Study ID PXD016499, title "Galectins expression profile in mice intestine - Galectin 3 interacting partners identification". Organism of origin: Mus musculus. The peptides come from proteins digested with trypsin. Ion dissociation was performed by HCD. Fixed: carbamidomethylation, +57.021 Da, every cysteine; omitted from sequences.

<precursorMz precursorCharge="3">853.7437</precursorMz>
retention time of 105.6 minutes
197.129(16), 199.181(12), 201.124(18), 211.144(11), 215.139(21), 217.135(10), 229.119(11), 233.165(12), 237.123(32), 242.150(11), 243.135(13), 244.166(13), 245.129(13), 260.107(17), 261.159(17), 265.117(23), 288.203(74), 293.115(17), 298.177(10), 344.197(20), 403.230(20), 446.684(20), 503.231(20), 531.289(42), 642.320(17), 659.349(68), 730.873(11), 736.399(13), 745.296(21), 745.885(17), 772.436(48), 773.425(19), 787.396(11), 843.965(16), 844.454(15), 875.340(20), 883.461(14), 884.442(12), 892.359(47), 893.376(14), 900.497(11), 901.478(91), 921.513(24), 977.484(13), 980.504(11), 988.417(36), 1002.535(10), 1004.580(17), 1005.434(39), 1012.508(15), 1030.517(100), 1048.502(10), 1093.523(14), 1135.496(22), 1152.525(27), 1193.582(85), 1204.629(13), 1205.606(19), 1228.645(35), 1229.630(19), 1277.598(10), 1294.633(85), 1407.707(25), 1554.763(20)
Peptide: MQNQENFLFITYEELQQDLR
Conf.: 99%
PTMs: none
Chemical formula: C113H171N29O37S
Calculated monoisotopic mass: 2558.2111 Da
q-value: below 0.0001
Protein's organism: Mus musculus
Measured neutral mass: 2558.209 Da
Order not shown by the fragments: M1-Q2, Q4-N6, L19-R20
Assigned peaks: 288.203 is y(2); 403.230 is y(3); 531.289 is y(4); 659.349 is y(5); 772.436 is y(6); 901.478 is y(7); 1030.517 is y(8); 1193.582 is y(9); 1294.633 is y(10); 1407.707 is y(11); 1554.763 is y(12); 1093.523 is y(17) 2+; 260.107 is b(2); 745.296 is b(6); 892.359 is b(7); 1005.434 is b(8); 1152.525 is b(9); 642.320 is y(5)-NH3; 883.461 is y(7)-H2O; 884.442 is y(7)-NH3; 1012.508 is y(8)-H2O; 1277.598 is y(10)-NH3; 1205.606 is y(19)-H2O 2+; 875.340 is b(7)-NH3; 988.417 is b(8)-NH3; 1135.496 is b(9)-NH3; 197.129 is internal IT-H2O; 201.124 is internal DL-CO; 215.139 is internal IT; 229.119 is internal DL; 233.165 is internal FL-CO; 237.123 is internal TY-CO; 242.150 is internal LQ; 243.135 is internal EL; 261.159 is internal FL; 265.117 is internal TY; 293.115 is internal YE